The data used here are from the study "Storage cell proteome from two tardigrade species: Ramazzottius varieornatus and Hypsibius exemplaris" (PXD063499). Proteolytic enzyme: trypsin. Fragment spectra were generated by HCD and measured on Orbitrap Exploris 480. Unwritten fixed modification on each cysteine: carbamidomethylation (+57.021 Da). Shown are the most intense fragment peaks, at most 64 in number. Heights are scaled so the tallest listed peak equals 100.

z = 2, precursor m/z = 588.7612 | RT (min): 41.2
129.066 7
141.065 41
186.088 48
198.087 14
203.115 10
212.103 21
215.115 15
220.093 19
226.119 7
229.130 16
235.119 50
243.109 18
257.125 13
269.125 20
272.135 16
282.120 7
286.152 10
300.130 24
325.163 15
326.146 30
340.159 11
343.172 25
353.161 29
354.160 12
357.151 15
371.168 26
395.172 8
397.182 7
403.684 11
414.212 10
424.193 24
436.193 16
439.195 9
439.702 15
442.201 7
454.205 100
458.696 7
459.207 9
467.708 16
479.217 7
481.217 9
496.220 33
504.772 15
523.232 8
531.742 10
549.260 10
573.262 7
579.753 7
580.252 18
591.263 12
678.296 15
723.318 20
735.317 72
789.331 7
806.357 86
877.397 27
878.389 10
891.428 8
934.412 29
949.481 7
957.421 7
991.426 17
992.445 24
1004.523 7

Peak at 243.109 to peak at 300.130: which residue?
The gap equals 57.021 and corresponds to glycine (G), which has a residue mass of 57.021.

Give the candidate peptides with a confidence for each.
GGAGGAAGSHPHSN
Confidence: almost certain, 99%
Other possibilities: nothing close

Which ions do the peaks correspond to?
y2 220.09, y3 357.15, y4 454.21, y5 591.26, y6 678.30, y7 735.32, y8 806.36, y8 2+ 403.68, y9 877.40, y9 2+ 439.20, y10 934.41, y10 2+ 467.71, y11 991.43, y11 2+ 496.22, y12 2+ 531.74, b3 186.09, b4 243.11, b5 300.13, b6 371.17, b7 442.20, b10 723.32, b12 957.42, b12 2+ 479.22, y4-H2O 436.19, y8-NH3 789.33, y8-NH3 2+ 395.17, y12-NH3 2+ 523.23, b5-H2O 282.12, b6-H2O 353.16, b7-H2O 424.19, b8-H2O 481.22, a4 215.12, a5 272.14, a6 343.17, a7 414.21, precursor-H2O 2+ 579.75, precursor-NH3 2+ 580.25, internal GA 129.07, internal HP 235.12, internal AGGA 257.13, internal SHPH 459.21

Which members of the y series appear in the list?
y2, y3, y4, y5, y6, y7, y8, y9, y10, y11 and y12.